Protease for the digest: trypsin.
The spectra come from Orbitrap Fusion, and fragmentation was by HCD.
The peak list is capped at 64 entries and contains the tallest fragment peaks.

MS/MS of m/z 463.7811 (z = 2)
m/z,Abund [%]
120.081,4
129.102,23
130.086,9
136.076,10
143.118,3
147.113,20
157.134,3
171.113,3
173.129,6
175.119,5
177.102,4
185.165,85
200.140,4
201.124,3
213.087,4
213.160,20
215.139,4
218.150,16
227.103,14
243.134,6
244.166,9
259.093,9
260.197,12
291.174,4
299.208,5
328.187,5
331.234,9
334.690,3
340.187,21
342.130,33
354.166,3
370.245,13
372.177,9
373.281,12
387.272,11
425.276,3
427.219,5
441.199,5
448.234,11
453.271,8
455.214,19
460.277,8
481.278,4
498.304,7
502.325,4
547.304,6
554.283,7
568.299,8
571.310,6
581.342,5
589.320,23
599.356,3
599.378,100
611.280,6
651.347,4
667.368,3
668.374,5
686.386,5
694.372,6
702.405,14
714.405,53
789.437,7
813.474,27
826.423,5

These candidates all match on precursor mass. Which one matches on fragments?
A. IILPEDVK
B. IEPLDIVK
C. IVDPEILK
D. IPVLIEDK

Answer: C
How many b and y ions does each candidate match? 2 for A, 6 for B, 11 for C and 2 for D.

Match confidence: 99%
Peak identities: 599.38 y5, 185.17 a2, 714.41 y6, 342.13 DPE internal, 813.47 y7, 129.10 y1-18, 340.19 PEI internal, 213.16 b2, 147.11 y1, 455.21 DPEI internal, 227.10 PE internal, 260.20 y2, 373.28 y3, 130.09 y1-17, 453.27 PEIL internal, 554.28 b5, 243.13 EI internal, 441.20 VDPE internal, 328.19 b3, 215.14 EI-28 internal, 213.09 DP internal, 502.33 y4, 667.37 b6